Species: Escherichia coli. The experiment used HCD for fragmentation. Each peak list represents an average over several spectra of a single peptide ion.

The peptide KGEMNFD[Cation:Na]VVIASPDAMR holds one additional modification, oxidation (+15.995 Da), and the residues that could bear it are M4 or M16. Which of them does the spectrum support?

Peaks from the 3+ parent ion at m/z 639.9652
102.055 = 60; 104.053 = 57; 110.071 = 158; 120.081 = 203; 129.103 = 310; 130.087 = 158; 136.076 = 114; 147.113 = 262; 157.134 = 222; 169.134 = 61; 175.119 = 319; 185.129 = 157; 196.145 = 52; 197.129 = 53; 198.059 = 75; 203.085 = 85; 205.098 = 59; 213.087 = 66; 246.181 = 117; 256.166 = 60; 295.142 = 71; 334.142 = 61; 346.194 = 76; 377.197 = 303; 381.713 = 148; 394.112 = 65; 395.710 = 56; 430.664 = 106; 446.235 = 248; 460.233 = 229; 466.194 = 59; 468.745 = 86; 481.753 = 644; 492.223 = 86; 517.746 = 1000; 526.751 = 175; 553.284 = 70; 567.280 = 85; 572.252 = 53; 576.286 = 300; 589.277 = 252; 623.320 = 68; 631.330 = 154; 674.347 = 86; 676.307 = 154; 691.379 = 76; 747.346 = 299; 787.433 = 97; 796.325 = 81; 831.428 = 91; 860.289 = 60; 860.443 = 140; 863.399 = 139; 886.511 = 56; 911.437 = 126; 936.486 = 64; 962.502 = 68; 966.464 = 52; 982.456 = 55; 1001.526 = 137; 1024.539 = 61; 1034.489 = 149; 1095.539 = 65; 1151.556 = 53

Assigned site M4: KGEM[Oxidation]NFD[Cation:Na]VVIASPDAMR. There is a fit between y3 at 377.197, y5 at 589.277 and y7 at 747.346 and M4, and none between y3 at 377.197, y5 at 589.277 and y7 at 747.346 and M16.

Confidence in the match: 0.99
Labelled peaks: y1 at 175.119, y3 at 377.197, y4 at 492.223, y5 at 589.277, y5^2+ at 295.142, y6 at 676.307, y7 at 747.346, b7^2+ at 430.664, y5-17 at 572.252, b7-64 at 796.325, imm E at 102.055, imm M at 104.053, imm F at 120.081